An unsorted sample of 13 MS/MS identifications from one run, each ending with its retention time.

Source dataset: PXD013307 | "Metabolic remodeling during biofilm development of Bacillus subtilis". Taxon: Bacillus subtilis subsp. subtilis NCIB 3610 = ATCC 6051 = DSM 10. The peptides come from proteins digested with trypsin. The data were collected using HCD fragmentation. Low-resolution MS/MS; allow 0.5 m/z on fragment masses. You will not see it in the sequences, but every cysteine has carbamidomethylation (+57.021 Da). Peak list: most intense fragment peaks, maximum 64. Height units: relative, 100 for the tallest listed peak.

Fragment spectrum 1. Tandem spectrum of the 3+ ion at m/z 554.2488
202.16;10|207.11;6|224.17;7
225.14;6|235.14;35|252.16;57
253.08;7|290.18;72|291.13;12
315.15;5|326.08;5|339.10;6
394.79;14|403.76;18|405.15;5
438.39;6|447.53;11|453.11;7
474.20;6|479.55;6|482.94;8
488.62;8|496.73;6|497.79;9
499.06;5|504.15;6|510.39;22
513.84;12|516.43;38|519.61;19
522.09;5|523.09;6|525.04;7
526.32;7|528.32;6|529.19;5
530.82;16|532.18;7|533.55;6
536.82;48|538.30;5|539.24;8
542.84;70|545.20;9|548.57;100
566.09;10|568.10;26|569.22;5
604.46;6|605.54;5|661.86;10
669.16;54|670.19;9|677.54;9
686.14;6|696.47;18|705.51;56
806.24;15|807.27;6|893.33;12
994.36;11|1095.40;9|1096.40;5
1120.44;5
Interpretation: NHSNITTSHTYDDR
Assignment confidence: high, 99%
What each peak is: 290.18 [y2], 405.15 [y3], 568.10 [y4], 669.16 [y5], 806.24 [y6], 893.33 [y7], 447.53 [y7 2+], 994.36 [y8], 497.79 [y8 2+], 1095.40 [y9], 661.86 [y11 2+], 705.51 [y12 2+], 516.43 [y13 3+], 252.16 [b2], 339.10 [b3], 453.11 [b4], 566.09 [b5], 496.73 [b9 2+], 686.14 [b12 2+], 696.47 [y12-H2O 2+], 224.17 [a2], 403.76 [y6 2+ or y10 3+], 569.22 [y4 13C], 670.19 [y5 13C], 807.27 [y6 13C], 1096.40 [y9 13C]
RT (min): 16.5

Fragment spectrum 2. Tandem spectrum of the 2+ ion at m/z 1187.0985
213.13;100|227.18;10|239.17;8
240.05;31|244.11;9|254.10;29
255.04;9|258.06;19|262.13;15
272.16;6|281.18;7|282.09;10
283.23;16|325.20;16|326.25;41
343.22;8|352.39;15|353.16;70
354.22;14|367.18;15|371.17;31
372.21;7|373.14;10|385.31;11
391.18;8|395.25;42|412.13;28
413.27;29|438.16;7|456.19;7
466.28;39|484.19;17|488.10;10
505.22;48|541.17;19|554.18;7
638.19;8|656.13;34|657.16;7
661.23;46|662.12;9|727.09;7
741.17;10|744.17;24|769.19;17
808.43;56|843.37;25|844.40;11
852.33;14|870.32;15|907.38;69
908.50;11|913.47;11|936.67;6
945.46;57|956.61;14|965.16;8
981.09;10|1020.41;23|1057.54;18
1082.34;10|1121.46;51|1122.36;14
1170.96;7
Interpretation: VIISAPANEEDITIVM(+15.99)GVNEDK
Assignment confidence: high, 99%
What each peak is: 262.13 [y2], 391.18 [y3], 505.22 [y4], 661.23 [y6], 808.43 [y7], 907.38 [y8], 1020.41 [y9], 1121.46 [y10], 945.46 [y17 2+], 981.09 [y18 2+], 213.13 [b2], 326.25 [b3], 413.27 [b4], 484.19 [b5], 244.11 [y2-H2O], 373.14 [y3-H2O], 488.10 [y4-NH3], 395.25 [b4-H2O], 466.28 [b5-H2O], 385.31 [a4], 456.19 [a5], 662.12 [y6 13C], 908.50 [y8 13C], 1122.36 [y10 13C]
RT (min): 45.6

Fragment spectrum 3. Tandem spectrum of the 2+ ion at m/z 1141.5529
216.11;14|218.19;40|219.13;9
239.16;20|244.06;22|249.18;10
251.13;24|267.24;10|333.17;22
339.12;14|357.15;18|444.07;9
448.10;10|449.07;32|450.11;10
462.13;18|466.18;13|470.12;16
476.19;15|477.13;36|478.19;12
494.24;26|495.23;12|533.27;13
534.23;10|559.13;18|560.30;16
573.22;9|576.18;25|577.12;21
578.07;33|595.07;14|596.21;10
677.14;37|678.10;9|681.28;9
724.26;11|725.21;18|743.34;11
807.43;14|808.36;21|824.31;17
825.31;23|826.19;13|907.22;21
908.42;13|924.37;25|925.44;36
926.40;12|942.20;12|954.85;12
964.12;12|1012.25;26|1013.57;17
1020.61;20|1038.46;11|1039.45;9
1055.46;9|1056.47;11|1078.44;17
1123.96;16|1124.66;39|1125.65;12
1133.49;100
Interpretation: QDLHTFTVLSQSTFTNEDAK
Assignment confidence: high, 99%
What each peak is: 218.19 [y2], 333.17 [y3], 462.13 [y4], 576.18 [y5], 677.14 [y6], 824.31 [y7], 925.44 [y8], 244.06 [b2], 357.15 [b3], 494.24 [b4], 1055.46 [b9], 339.12 [b3-H2O], 476.19 [b4-H2O], 477.13 [b4-NH3], 724.26 [b6-H2O], 725.21 [b6-NH3], 825.31 [b7-H2O], 924.37 [b8-H2O], 1038.46 [b9-NH3], 216.11 [a2], 466.18 [a4], 1133.49 [parent-NH3 2+], 478.19 [b4-NH3 13C], 678.10 [y6 13C], 826.19 [b7-H2O 13C], 926.40 [y8 13C], 1039.45 [b9-NH3 13C]
RT (min): 43.1

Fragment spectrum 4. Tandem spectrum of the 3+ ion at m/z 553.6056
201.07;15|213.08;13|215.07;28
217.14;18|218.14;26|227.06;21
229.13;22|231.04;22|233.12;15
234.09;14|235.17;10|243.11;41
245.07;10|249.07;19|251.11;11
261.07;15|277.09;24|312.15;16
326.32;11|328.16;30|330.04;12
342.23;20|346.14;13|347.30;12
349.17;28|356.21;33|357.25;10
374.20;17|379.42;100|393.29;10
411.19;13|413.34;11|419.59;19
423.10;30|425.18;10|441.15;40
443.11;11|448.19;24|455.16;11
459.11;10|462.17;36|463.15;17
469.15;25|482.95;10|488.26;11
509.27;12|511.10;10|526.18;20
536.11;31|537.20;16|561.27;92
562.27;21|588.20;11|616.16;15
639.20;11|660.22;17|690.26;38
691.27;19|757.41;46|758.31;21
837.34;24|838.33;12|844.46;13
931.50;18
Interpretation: LDTEFSEFEVLMAK
Assignment confidence: high, 99%
What each peak is: 218.14 [y2], 349.17 [y3], 462.17 [y4], 561.27 [y5], 690.26 [y6], 837.34 [y7], 229.13 [b2], 330.04 [b3], 459.11 [b4], 441.15 [b4-H2O], 588.20 [b5-H2O], 201.07 [a2 or y2-NH3], 562.27 [y5 13C], 691.27 [y6 13C], 838.33 [y7 13C]
RT (min): 57.4

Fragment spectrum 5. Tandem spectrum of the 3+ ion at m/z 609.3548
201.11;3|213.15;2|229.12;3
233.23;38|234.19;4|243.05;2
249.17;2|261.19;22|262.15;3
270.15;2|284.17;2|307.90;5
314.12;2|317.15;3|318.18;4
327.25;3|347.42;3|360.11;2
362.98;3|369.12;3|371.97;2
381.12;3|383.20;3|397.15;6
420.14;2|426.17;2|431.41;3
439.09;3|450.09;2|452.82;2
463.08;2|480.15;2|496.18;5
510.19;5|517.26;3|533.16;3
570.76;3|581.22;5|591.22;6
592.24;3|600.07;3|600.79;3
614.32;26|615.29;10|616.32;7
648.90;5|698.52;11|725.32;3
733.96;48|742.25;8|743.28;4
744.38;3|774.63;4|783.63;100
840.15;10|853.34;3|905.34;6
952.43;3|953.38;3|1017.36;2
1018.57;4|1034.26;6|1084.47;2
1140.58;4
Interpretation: FLVAVRPGLMQPSLAAR
Assignment confidence: high, 99%
What each peak is: 317.15 [y3], 517.26 [y5], 614.32 [y6], 742.25 [y7], 1140.58 [y11], 570.76 [y11 2+], 648.90 [y12 2+], 698.52 [y13 2+], 733.96 [y14 2+], 783.63 [y15 2+], 840.15 [y16 2+], 261.19 [b2], 360.11 [b3], 1084.47 [b10], 233.23 [a2], 615.29 [y6 13C], 743.28 [y7 13C]
RT (min): 47.3

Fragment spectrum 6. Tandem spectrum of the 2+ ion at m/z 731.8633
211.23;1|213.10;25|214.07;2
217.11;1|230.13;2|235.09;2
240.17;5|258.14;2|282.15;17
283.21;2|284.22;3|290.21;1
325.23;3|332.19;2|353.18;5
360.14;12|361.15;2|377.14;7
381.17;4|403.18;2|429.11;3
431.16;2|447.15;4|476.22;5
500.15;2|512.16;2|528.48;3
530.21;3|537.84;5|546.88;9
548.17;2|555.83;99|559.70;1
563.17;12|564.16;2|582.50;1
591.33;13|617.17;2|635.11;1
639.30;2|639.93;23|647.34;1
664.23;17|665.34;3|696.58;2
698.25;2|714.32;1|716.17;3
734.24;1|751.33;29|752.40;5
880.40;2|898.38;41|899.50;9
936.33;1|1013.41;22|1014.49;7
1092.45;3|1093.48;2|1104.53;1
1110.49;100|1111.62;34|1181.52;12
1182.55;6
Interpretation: ALPAPDFSTSVSDR
Assignment confidence: high, 99%
What each peak is: 377.14 [y3], 476.22 [y4], 563.17 [y5], 664.23 [y6], 751.33 [y7], 898.38 [y8], 1013.41 [y9], 1110.49 [y10], 555.83 [y10 2+], 1181.52 [y11], 591.33 [y11 2+], 639.93 [y12 2+], 282.15 [b3], 353.18 [b4], 360.14 [y3-NH3], 880.40 [y8-H2O], 1092.45 [y10-H2O], 546.88 [y10-H2O 2+], 325.23 [a4], 361.15 [y3-NH3 13C], 564.16 [y5 13C], 665.34 [y6 13C], 752.40 [y7 13C], 899.50 [y8 13C], 1014.49 [y9 13C], 1111.62 [y10 13C], 1182.55 [y11 13C]
RT (min): 38.4

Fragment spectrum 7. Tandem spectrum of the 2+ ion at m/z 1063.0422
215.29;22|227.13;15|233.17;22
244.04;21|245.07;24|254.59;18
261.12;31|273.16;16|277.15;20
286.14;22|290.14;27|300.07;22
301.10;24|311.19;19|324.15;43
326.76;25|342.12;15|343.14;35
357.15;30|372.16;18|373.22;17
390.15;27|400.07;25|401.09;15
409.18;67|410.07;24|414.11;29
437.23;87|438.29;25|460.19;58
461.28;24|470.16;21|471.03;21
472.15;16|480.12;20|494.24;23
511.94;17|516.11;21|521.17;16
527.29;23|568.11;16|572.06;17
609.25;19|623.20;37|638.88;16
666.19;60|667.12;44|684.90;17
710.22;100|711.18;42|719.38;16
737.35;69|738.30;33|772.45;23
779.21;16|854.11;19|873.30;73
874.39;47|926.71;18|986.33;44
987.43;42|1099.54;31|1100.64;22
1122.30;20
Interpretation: (-17.03)-QVLIGDGAMGTLLYSYGIDR
Assignment confidence: high, 99%
What each peak is: 290.14 [y2], 460.19 [y4], 623.20 [y5], 710.22 [y6], 873.30 [y7], 986.33 [y8], 1099.54 [y9], 324.15 [b3], 437.23 [b4], 494.24 [b5], 609.25 [b6], 666.19 [b7], 737.35 [b8], 719.38 [b8-H2O], 409.18 [a4], 438.29 [b4 13C], 461.28 [y4 13C], 711.18 [y6 13C], 738.30 [b8 13C], 874.39 [y7 13C], 1100.64 [y9 13C]
RT (min): 68.7

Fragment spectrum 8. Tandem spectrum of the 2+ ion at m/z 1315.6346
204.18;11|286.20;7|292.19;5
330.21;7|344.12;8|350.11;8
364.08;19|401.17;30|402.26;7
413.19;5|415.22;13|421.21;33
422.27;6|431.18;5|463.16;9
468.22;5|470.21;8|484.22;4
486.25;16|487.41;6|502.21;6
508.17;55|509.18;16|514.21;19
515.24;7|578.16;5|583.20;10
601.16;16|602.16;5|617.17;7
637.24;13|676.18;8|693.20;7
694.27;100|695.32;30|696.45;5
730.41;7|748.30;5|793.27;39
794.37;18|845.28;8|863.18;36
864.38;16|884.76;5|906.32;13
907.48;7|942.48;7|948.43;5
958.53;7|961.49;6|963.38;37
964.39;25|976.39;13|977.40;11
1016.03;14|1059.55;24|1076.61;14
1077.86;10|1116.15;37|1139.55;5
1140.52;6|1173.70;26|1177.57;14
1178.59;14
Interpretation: AVDDLSFDIYKGETLGLVGESGCGK
Assignment confidence: high, 99%
What each peak is: 204.18 [y2], 364.08 [y3], 421.21 [y4], 508.17 [y5], 637.24 [y6], 694.27 [y7], 793.27 [y8], 906.32 [y9], 963.38 [y10], 1076.61 [y11], 1177.57 [y12], 286.20 [b3], 401.17 [b4], 514.21 [b5], 601.16 [b6], 748.30 [b7], 976.39 [b9], 1139.55 [b10], 676.18 [y7-H2O], 583.20 [b6-H2O], 730.41 [b7-H2O], 845.28 [b8-H2O], 958.53 [b9-H2O], 486.25 [a5], 948.43 [a9], 863.18 [b16 2+ or b8], 402.26 [b4 13C], 422.27 [y4 13C], 509.18 [y5 13C], 515.24 [b5 13C], 602.16 [b6 13C], 695.32 [y7 13C], 794.37 [y8 13C], 907.48 [y9 13C], 964.39 [y10 13C]
RT (min): 51.6

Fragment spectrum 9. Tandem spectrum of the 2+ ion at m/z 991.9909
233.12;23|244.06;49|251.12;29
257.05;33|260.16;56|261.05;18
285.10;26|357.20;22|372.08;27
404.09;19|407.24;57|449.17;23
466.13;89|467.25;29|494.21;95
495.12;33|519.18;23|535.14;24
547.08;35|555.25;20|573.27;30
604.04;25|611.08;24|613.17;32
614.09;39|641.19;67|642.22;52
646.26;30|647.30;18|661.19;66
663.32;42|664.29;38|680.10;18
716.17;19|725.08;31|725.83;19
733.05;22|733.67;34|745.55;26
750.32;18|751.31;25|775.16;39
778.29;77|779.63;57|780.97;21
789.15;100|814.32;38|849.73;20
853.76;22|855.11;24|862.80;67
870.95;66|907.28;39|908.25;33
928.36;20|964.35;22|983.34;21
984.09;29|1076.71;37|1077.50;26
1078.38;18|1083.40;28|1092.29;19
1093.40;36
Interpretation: AGDLHFHEGQIDQQFLK
Assignment confidence: high, 99%
What each peak is: 260.16 [y2], 407.24 [y3], 535.14 [y4], 663.32 [y5], 1076.71 [y9], 745.55 [y12 2+], 814.32 [y13 2+], 244.06 [b3], 357.20 [b4], 494.21 [b5], 641.19 [b6], 907.28 [b8], 964.35 [b9], 1092.29 [b10], 646.26 [y5-NH3], 750.32 [a7], 778.29 [b7 or y6], 495.12 [b5 13C]
RT (min): 37.0

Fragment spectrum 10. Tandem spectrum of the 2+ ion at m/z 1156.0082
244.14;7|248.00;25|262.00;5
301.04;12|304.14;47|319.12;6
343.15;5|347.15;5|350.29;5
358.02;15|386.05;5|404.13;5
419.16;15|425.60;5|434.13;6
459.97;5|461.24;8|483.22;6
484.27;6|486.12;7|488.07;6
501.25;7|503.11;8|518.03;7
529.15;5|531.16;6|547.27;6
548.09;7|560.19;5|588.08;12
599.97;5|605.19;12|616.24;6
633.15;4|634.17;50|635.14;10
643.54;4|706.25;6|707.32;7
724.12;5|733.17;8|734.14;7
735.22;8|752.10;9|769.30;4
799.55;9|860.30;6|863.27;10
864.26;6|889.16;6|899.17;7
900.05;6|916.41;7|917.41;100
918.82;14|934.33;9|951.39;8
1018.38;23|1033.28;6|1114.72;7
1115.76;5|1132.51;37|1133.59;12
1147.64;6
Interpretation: SCWNGFQAVENTPSVSQDER
Assignment confidence: high, 99%
What each peak is: 304.14 [y2], 419.16 [y3], 547.27 [y4], 634.17 [y5], 917.41 [y8], 1018.38 [y9], 1132.51 [y10], 248.00 [b2], 434.13 [b3], 548.09 [b4], 605.19 [b5], 752.10 [b6], 951.39 [b8], 529.15 [y4-H2O], 616.24 [y5-H2O], 531.16 [b4-NH3], 588.08 [b5-NH3], 735.22 [b6-NH3], 863.27 [b7-NH3], 934.33 [b8-NH3], 635.14 [y5 13C], 864.26 [b7-NH3 13C], 1133.59 [y10 13C]
RT (min): 40.3

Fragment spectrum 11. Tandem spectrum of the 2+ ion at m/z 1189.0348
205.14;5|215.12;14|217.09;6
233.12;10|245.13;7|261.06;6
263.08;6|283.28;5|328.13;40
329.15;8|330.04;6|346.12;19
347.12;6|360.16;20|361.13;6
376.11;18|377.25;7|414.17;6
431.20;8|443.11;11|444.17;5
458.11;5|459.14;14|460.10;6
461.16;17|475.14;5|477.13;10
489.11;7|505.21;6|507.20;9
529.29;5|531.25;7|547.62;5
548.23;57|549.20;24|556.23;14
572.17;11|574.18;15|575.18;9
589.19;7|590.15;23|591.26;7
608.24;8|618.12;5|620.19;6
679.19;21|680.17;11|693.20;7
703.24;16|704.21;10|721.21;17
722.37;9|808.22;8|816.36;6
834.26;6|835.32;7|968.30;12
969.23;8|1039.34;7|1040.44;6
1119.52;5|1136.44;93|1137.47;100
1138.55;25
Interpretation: LTMLDFLEDYPACEMPFER
Assignment confidence: high, 99%
What each peak is: 548.23 [y4], 679.19 [y5], 808.22 [y6], 968.30 [y7], 1039.34 [y8], 1136.44 [y9], 215.12 [b2], 346.12 [b3], 459.14 [b4], 574.18 [b5], 721.21 [b6], 834.26 [b7], 531.25 [y4-NH3], 328.13 [b3-H2O], 556.23 [b5-H2O], 703.24 [b6-H2O], 816.36 [b7-H2O], 431.20 [a4], 693.20 [a6], 460.10 [b4 13C], 549.20 [y4 13C], 680.17 [y5 13C], 722.37 [b6 13C], 969.23 [y7 13C], 1040.44 [y8 13C]
RT (min): 67.5

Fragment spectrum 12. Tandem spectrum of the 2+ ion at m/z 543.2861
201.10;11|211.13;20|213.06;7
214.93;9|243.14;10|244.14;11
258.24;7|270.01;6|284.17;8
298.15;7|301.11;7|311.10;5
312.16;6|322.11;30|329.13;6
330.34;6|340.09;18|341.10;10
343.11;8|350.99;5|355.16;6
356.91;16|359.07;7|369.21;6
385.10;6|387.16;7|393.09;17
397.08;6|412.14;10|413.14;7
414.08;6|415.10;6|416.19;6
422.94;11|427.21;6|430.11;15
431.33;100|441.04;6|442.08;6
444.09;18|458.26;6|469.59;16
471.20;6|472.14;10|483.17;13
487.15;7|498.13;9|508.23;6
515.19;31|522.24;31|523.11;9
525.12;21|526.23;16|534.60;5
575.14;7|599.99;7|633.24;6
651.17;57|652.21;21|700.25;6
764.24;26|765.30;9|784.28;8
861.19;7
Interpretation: (-17.03)-QLPLEEAFR
Assignment confidence: high, 99%
What each peak is: 393.09 [y3], 522.24 [y4], 651.17 [y5], 431.33 [y7 2+], 633.24 [y5-H2O], 322.11 [y2 or b3], 764.24 [y6 or b7], 523.11 [y4 13C], 652.21 [y5 13C]
RT (min): 57.4

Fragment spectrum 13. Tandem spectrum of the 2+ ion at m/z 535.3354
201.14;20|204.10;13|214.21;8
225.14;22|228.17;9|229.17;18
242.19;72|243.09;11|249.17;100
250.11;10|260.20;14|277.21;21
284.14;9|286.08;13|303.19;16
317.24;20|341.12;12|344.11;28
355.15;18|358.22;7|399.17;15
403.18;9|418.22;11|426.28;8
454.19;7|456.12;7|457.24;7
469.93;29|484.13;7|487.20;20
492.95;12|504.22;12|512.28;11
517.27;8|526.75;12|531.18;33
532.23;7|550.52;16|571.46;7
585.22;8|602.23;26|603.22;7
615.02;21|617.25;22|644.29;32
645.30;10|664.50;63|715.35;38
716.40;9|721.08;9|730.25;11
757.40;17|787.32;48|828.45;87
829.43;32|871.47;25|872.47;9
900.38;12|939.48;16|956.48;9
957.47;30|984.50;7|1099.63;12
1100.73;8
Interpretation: IQLIDGLLGK
Assignment confidence: high, 99%
What each peak is: 204.10 [y2], 317.24 [y3], 487.20 [y5], 602.23 [y6], 715.35 [y7], 358.22 [y7 2+], 828.45 [y8], 956.48 [y9], 242.19 [b2], 355.15 [b3], 585.22 [y6-NH3], 939.48 [y9-NH3], 225.14 [b2-NH3], 214.21 [a2], 603.22 [y6 13C], 716.40 [y7 13C], 829.43 [y8 13C]
RT (min): 51.4